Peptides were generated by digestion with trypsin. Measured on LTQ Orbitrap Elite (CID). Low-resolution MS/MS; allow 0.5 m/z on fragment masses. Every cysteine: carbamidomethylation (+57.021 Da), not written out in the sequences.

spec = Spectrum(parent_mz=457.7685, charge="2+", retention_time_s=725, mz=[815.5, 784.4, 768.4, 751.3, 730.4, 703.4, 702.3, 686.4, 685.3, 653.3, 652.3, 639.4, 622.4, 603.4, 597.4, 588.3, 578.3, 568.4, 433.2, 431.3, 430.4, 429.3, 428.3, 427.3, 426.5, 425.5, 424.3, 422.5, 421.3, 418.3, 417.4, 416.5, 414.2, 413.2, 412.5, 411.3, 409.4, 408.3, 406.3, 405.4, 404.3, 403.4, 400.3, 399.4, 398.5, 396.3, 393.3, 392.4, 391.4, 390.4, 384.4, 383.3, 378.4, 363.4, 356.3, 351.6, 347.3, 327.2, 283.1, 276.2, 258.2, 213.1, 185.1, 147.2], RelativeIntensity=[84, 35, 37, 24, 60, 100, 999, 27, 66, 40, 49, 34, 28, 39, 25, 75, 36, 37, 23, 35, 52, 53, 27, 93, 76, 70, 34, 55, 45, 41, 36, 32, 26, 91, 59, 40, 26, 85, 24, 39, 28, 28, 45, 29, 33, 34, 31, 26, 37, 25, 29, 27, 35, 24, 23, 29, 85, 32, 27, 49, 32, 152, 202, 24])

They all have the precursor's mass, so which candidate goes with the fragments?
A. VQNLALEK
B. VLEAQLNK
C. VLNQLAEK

Answer: C
In terms of matched b and y ions, the counts are 6 for A, 8 for B and 13 for C.

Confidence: 98%
Fragment matches: 147.2 [y1]; 276.2 [y2]; 347.3 [y3]; 588.3 [y5]; 702.3 [y6]; 815.5 [y7]; 408.3 [y7++]; 213.1 [b2]; 327.2 [b3]; 568.4 [b5]; 639.4 [b6]; 768.4 [b7]; 258.2 [y2-H2O]; 685.3 [y6-NH3]; 622.4 [b6-NH3]; 751.3 [b7-NH3]; 185.1 [a2]; 427.3 [a4]; 686.4 [y6-NH3 13C]; 703.4 [y6 13C]